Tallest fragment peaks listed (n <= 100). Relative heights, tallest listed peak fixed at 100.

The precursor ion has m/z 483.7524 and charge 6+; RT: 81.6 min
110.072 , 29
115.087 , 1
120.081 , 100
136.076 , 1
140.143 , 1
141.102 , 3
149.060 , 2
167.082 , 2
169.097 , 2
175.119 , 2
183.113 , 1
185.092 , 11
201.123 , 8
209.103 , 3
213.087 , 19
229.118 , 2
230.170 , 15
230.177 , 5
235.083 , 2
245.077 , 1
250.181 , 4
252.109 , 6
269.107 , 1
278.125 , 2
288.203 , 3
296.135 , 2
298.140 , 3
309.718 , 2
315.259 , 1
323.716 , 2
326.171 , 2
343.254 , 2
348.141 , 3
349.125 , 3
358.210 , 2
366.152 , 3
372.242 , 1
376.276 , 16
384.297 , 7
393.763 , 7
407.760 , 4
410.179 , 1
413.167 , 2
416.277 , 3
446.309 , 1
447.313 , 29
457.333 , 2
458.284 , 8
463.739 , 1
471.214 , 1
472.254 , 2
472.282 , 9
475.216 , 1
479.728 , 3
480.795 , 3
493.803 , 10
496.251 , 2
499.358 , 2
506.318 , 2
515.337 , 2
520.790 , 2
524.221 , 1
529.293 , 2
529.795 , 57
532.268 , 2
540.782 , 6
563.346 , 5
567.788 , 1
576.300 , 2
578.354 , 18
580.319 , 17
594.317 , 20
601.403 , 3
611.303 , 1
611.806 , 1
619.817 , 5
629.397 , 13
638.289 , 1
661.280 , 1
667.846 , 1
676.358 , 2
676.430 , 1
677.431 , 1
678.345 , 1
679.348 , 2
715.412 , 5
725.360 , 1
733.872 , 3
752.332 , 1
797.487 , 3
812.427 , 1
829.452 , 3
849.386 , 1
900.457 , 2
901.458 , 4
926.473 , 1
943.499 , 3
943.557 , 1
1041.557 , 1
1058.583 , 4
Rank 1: (tmt)-LRFPAEDEFPDLSAHNNHMAK(tmt) (prob. 99%)
Calculated mass: 2896.4696 Da; Precursor error: +0.4 ppm; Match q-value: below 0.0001; Protein: Creatine kinase B-type (CKB, P12277); Protein positions: 12-32; Species: Homo sapiens
Fragment annotation:
110.072,imm. H
120.081,imm. F
141.102,internal PA-CO
169.097,internal PA
183.113,internal LS-H2O
185.092,internal PD-CO
201.123,internal LS
209.103,internal AH
213.087,internal PD
229.118,internal DL
230.170,cleaved tag
245.077,internal ED
250.181,b2(2+)
252.109,internal HN
269.107,internal HM
278.125,internal SAH-H2O
296.135,internal SAH
298.140,internal PAE
315.259,a1
323.716,b3(2+)
326.171,internal PDL
343.254,b1
358.210,y4(2+)
366.152,internal HNN
372.242,b4(2+)
376.276,y1
407.760,b5(2+)
410.179,internal SAHN
413.167,internal PAED
447.313,y2
463.739,y6-NH3(2+)
472.254,y6(2+)
472.282,b6(2+)
499.358,b2
520.790,b7-H2O(2+)
529.795,b7(2+)
532.268,y7-NH3(2+)
540.782,y7(2+)
567.788,y8-NH3(2+)
576.300,y8(2+)
578.354,y3
594.317,b8(2+)
611.303,y9-NH3(2+)
611.806,y9-NH3(2+) isotope
619.817,y9(2+)
629.397,b3-NH3
667.846,b9(2+)
676.358,y10(2+)
715.412,y4
725.360,y11-NH3(2+)
733.872,y11(2+)
797.487,b5-NH3
812.427,y5-NH3
829.452,y5
900.457,b14-H2O(2+)
926.473,y6-NH3
943.499,y6
943.557,b6
1041.557,b7-NH3
1058.583,b7

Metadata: Taxon: Homo sapiens. Enzyme used for proteolysis: trypsin. Tandem mass spectra were obtained on Q Exactive HF by means of HCD fragmentation.